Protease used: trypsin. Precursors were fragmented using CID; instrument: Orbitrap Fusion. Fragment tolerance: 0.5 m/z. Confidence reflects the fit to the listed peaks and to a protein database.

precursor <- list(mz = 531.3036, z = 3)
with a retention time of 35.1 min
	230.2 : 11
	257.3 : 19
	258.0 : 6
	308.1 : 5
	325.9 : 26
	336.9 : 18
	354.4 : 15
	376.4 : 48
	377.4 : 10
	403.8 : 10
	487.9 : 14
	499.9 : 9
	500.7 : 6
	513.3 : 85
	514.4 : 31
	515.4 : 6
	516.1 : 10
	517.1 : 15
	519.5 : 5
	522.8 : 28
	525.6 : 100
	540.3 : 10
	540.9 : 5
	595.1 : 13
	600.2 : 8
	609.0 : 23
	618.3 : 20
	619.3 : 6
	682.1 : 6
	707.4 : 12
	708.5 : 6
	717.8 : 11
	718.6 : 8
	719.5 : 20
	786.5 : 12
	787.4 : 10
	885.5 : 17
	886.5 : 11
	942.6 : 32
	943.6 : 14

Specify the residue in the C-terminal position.
Lysine (K).

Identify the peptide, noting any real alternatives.
[TMT6plex]-SEATPAVGHHK[TMT6plex]
Chance of being right: 99%
Close rivals: none in contention

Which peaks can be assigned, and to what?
{"y1": 376.4, "y2": 513.3, "y2^2": 257.3, "y4": 707.4, "y4^2": 354.4, "y5^2": 403.8, "y7^2": 487.9, "b4": 618.3, "b6": 786.5, "b7": 885.5, "b8": 942.6, "b9^2": 540.3, "b10^2": 609.0, "y3^2 or y7^3": 325.9, "prec-18^3": 525.6, "y1 isotope": 377.4, "y2 isotope": 514.4, "b4 isotope": 619.3, "y4 isotope": 708.5, "b7 isotope": 886.5, "b8 isotope": 943.6}

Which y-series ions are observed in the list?
y1, y2, y4, y5 and y7.

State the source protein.
Response regulator (PAPYR_5557, A0ABQ8UH70), residues 2697 to 2707.